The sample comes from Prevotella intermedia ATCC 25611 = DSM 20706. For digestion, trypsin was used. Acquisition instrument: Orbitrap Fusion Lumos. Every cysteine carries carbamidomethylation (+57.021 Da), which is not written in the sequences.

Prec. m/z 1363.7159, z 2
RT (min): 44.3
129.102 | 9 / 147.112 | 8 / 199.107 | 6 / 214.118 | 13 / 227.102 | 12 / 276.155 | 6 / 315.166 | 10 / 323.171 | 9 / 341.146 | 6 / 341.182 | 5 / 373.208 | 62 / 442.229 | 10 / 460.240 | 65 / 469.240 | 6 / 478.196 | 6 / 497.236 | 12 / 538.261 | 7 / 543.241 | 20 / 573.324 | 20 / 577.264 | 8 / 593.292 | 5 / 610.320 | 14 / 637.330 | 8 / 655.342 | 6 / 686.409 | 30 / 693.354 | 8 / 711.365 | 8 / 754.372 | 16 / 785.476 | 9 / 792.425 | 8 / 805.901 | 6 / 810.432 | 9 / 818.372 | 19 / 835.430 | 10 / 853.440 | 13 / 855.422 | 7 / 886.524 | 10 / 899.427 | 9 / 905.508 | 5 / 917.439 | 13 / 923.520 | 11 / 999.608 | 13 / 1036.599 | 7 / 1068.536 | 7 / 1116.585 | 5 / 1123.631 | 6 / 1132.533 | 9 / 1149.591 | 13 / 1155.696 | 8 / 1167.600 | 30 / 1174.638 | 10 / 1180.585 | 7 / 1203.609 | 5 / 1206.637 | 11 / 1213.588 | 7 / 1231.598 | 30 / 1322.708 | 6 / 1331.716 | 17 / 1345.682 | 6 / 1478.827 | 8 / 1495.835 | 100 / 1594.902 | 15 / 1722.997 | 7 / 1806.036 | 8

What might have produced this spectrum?
VNTPGSVSDM[Oxidation]KVPENGVLTVLISPEK
Confidence: 99%
Other possibilities: none in contention

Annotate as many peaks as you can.
y1: 147.112
y2: 276.155
y3: 373.208
y4: 460.240
y5: 573.324
y6: 686.409
y7: 785.476
y8: 886.524
y9: 999.608
y11: 1155.696
y14: 1495.835
y15: 1594.902
y16: 1722.997
y23++: 1206.637
b2: 214.118
b3: 315.166
b5: 469.240
b7: 655.342
b11: 1132.533
b12: 1231.598
y1-H2O: 129.102
y4-H2O: 442.229
y17-CH4SO: 1806.036
y22-NH3++: 1149.591
y23-CH4SO++: 1174.638
b6-H2O: 538.261
b7-H2O: 637.330
b11-CH4SO: 1068.536
b12-CH4SO: 1167.600
b12-H2O: 1213.588
a12: 1203.609
parent-CH4SO++: 1331.716
int(TP): 199.107
int(PE): 227.102
int(PEN): 341.146
int(PGSV): 341.182
int(SDM[Oxidation]K): 478.196
int(PENGV): 497.236
int(PGSVSD): 543.241
int(PENGVL): 610.320

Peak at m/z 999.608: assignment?
For m/z 999.608, the assignment is y9: the last 9 residues (LTVLISPEK), charge 1+.

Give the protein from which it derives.
Biopolymer transport protein ExbD/TolR (CLI71_07615, A0A0H5B023), residues 43 to 68 (not unique: other genes encoding it, 2).

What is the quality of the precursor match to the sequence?
m/z calculated: 1363.7177. Resulting error: -1.3 ppm.